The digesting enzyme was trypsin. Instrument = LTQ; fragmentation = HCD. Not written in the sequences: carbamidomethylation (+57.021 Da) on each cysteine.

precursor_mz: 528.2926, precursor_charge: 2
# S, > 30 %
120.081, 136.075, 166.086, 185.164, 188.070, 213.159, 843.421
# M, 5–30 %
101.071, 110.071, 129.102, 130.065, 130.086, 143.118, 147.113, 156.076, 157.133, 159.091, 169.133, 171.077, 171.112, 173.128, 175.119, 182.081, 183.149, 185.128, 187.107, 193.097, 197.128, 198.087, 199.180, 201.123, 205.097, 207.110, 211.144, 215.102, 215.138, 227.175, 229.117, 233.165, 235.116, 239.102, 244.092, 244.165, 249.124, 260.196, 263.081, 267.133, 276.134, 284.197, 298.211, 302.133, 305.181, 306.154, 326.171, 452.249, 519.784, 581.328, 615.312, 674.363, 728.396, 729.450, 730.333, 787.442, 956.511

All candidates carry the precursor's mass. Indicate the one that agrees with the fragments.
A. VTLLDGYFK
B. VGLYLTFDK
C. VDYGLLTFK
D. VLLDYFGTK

Choice D, VLLDYFGTK. Matching the b and y ions to the spectrum gives 3 for A, 2 for B, 3 for C and 8 for D.

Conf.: 0.99
Fragment annotation: 120.081 immonium F, 185.164 a2, 136.075 immonium Y, 843.421 y7, 213.159 b2, 205.097 int. FG, 147.113 y1, 129.102 y1-H2O, 730.333 y6, 519.784 parent-NH3++, 199.180 int. LL-CO, 305.181 y3, 615.312 y5, 452.249 y4, 130.086 y1-NH3, 227.175 int. LL, 956.511 y8, 201.123 int. LD-CO, 229.117 int. LD